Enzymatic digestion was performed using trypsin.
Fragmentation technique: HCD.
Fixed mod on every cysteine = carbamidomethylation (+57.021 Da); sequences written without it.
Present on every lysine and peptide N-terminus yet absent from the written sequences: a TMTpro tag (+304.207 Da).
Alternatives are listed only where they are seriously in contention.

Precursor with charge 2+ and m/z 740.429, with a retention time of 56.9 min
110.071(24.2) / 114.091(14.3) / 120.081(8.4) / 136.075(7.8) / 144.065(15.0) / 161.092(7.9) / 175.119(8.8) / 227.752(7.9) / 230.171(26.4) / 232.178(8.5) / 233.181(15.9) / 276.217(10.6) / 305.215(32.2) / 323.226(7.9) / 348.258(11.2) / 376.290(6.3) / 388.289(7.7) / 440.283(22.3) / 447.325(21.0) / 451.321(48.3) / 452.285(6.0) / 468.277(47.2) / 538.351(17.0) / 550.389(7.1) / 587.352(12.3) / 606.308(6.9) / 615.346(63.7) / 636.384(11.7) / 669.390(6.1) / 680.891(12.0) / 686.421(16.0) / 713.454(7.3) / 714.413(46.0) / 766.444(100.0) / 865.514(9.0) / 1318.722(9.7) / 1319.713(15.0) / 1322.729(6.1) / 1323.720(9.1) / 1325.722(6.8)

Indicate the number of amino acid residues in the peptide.
7 amino acid residues.

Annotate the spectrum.
451.32 (y1), 538.35 (y2), 669.39 (y3), 766.44 (y4), 865.51 (y5), 468.28 (b1), 615.35 (b2), 714.41 (b3), 440.28 (a1), 587.35 (a2), 686.42 (a3), 120.08 (imm F), 136.08 (imm Y), 305.22 (whole tag)

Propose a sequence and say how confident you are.
YFVPMSK
Confidence: 99%

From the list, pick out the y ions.
y1, y2, y3, y4 and y5.

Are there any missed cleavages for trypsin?
No missed sites.